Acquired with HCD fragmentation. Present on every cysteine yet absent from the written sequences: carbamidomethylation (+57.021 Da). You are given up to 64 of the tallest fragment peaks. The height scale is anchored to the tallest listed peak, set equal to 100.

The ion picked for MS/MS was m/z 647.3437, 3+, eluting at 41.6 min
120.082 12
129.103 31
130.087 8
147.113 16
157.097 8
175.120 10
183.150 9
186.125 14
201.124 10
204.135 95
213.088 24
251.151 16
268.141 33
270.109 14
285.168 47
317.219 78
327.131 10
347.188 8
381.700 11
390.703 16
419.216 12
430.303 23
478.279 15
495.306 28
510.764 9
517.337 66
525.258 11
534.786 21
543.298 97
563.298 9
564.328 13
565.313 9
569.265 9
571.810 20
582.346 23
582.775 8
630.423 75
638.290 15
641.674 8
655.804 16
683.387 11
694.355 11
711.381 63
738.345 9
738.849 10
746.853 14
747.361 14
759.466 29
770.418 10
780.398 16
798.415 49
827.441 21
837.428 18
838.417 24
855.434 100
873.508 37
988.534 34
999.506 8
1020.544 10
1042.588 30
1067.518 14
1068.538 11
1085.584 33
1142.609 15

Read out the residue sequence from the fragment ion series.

For the precursor at m/z 647.3437 in charge state 3+, the neutral mass is 1939.009 Da.

y ions: C-terminus first, starting mass water plus a proton (19.018):
y1 147.113: +128.095 = K
y2 204.135: +57.022 = G
y3 317.219: +113.084 = L/I
y4 430.303: +113.084 = L/I
y5 517.337: +87.034 = S
y6 630.423: +113.086 = L/I
y7 759.466: +129.043 = E
y8 873.508: +114.042 = N
y9 988.534: +115.026 = D
y10 1085.584: +97.050 = P
y11 1142.609: +57.025 = G
MH+ minus the last y ion: 797.41 = a gap (residues unknown)

b fragments, read from the N-terminus, starting with one proton (1.007):
b2 285.168: +284.161 = a gap that fits Q + R (order open)
b4 495.306: +210.138 = a gap that fits L/I + P (order open)
b6 711.381: +216.075 = a gap that fits D + T, or E + S (order open)
b7 798.415: +87.034 = S
b8 855.434: +57.019 = G
b10 1067.518: +212.084 = a gap that fits D + P (order open)

Combined: (284.161 Da)(210.138 Da)(216.075 Da)SGPDNELSLLGK. These steps give only the mass of each gap. Any L could be I.

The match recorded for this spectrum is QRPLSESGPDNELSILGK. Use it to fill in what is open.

QR accounts for the 284.161 gap (calc. 284.160).
PL accounts for the 210.138 gap (calc. 210.137).
SE accounts for the 216.075 gap (calc. 216.075).
The peptide's calculated mass is 1939.001 Da.

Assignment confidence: 0.99
Fragment matches: 147.113: y1; 204.135: y2; 317.219: y3; 430.303: y4; 517.337: y5; 630.423: y6; 759.466: y7; 873.508: y8; 988.534: y9; 1085.584: y10; 543.298: y10²⁺; 1142.609: y11; 571.810: y11²⁺; 285.168: b2; 495.306: b4; 711.381: b6; 798.415: b7; 855.434: b8; 1067.518: b10; 655.804: b12²⁺; 129.103: y1-H2O; 130.087: y1-NH3; 186.125: y2-H2O; 534.786: y10-NH3²⁺; 563.298: y11-NH3²⁺; 268.141: b2-NH3; 478.279: b4-NH3; 564.328: b5-H2O; 565.313: b5-NH3; 694.355: b6-NH3; 347.188: b6-H2O²⁺; 780.398: b7-H2O; 390.703: b7-H2O²⁺; 837.428: b8-H2O; 838.417: b8-NH3; 419.216: b8-H2O²⁺; 525.258: b10-H2O²⁺; 582.775: b11-NH3²⁺; 746.853: b14-H2O²⁺; 683.387: a6; 770.418: a7; 827.441: a8; 641.674: parent-NH3³⁺; 201.124: internal LS; 213.088: internal PD; 270.109: internal GPD; 327.131: internal PDN; 747.361: b14-H2O²⁺+i